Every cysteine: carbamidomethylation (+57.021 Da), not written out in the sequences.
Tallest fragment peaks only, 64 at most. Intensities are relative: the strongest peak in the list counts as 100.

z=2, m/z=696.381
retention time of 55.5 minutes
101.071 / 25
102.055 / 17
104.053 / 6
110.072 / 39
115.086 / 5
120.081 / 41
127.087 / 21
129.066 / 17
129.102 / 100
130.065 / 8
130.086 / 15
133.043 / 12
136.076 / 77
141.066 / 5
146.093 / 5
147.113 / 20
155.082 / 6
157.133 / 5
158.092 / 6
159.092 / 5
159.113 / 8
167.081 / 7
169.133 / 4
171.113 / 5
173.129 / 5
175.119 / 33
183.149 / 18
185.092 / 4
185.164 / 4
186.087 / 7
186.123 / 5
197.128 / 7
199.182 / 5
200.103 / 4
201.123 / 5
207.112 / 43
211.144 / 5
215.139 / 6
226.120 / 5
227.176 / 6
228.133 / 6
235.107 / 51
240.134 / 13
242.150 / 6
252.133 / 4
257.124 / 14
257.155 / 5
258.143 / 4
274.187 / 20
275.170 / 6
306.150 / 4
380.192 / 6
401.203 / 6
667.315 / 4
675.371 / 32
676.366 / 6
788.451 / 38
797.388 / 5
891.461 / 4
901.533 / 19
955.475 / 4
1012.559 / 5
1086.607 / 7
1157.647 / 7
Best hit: YAAGQILGTELQK [99%]
Modified residues: none | Molecular formula: C62H102N16O20 | Cleavages seen: 7 of 12 | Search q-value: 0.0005 | Source protein: Iron hydrogenase small subunit domain-containing protein (DPMN_125396, A0A9D4GXF5) | Location: 321-333 | Protein's organism: Dreissena polymorpha | Precursor neutral mass: 1390.747 Da | Stretches of unproven order: Y1-A2, G4-Q5, G8-L11
Peak identities: [(101.071, "imm Q"), (102.055, "imm E"), (129.102, "y1-18"), (130.086, "y1-17"), (136.076, "imm Y"), (147.113, "y1"), (200.103, "int(AAG)"), (207.112, "a2"), (235.107, "b2"), (257.124, "int(AGQ)"), (258.143, "y2-17"), (275.170, "y2"), (401.203, "int(LGTE)"), (675.371, "y6"), (788.451, "y7"), (901.533, "y8"), (1012.559, "y9-17"), (1086.607, "y10"), (1157.647, "y11")]

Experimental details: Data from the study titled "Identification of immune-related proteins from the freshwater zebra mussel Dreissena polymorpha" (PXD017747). Source species: Dreissena polymorpha. The digesting enzyme was trypsin. The peptides were measured on Q Exactive HF.